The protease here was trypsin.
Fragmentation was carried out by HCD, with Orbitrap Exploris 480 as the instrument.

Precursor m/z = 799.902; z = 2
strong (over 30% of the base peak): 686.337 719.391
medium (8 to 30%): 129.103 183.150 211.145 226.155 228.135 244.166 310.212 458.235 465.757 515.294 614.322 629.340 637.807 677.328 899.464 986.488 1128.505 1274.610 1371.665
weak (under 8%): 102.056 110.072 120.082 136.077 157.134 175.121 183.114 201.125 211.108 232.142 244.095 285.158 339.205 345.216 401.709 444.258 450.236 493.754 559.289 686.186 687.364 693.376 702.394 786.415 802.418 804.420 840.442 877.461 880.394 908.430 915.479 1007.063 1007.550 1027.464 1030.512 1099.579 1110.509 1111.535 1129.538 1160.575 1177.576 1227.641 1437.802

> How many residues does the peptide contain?
The peptide has 13 residues.

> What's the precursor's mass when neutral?
That works out to 1597.789 Da: (m/z − 1.00728) × 2.

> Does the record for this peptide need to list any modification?
No modification to report.

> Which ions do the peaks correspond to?
- 244.17: y2
- 345.22: y3
- 786.42: y6
- 458.24: y7(2+)
- 1274.61: y10
- 637.81: y10(2+)
- 1371.67: y11
- 686.34: y11(2+)
- 228.14: b2
- 129.10: y1-18
- 226.16: y2-18
- 677.33: y11-18(2+)
- 211.11: b2-17
- 102.06: immonium E
- 120.08: immonium F

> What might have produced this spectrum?
INPPFDEFFFTPK, very strong

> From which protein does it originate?
sulfate adenylyltransferase (SAMN02745219_03055, A0A1M6L4S9, Desulfofundulus thermosubterraneus), residues 163 to 175.

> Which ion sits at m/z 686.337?
At m/z 686.337 the ion is y11(2+), which denotes the last 11 residues (PPFDEFFFTPK), charge 2+.